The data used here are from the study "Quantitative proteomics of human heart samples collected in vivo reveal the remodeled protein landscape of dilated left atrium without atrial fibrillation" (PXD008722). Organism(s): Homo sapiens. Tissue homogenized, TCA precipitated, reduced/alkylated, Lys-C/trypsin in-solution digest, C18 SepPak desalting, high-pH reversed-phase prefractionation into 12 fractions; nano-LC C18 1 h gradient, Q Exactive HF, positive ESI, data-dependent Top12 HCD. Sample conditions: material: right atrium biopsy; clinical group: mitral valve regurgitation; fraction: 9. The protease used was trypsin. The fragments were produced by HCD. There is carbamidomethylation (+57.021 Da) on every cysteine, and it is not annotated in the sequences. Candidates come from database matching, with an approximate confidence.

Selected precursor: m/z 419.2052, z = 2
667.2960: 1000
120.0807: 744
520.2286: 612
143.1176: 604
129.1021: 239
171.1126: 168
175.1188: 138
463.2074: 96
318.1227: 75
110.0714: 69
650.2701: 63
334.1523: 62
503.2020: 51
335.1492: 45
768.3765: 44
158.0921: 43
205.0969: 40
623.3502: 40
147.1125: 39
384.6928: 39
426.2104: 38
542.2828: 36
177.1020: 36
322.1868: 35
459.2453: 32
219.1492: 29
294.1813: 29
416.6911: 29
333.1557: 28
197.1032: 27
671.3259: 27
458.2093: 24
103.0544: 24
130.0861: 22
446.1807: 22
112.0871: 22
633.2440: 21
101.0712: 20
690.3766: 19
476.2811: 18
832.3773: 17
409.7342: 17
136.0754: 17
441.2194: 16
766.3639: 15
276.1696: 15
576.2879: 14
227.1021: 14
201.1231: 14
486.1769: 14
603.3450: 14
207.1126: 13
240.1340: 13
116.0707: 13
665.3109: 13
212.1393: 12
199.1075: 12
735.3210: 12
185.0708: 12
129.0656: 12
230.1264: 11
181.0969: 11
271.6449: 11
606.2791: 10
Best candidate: AVFGQCR
Assignment confidence: confident
Formula: C35H56N12O10S
Monoisotopic mass: 836.3963 Da
Mass error: -0.5 ppm
Matched intensity: 77%
Cleavages seen: 6 of 6
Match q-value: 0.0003
Taxon: Homo sapiens
Observed mass: 836.396 Da
Ion assignments: y5+ at 667.2960 | immonium F at 120.0807 | y4+ at 520.2286 | a2+ at 143.1176 | b2+ at 171.1126 | y1+ at 175.1188 | y3+ at 463.2074 | y2-NH3+ at 318.1227 | y5-NH3+ at 650.2701 | y5++ at 334.1523 | y4-NH3+ at 503.2020 | y2+ at 335.1492 | y1-NH3+ at 158.0921 | internal FG at 205.0969 | internal FG-CO at 177.1020 | internal FGQ at 333.1557 | y3-NH3+ at 446.1807 | immonium R-NH3 at 112.0871 | immonium Q at 101.0712 | y6+ at 766.3639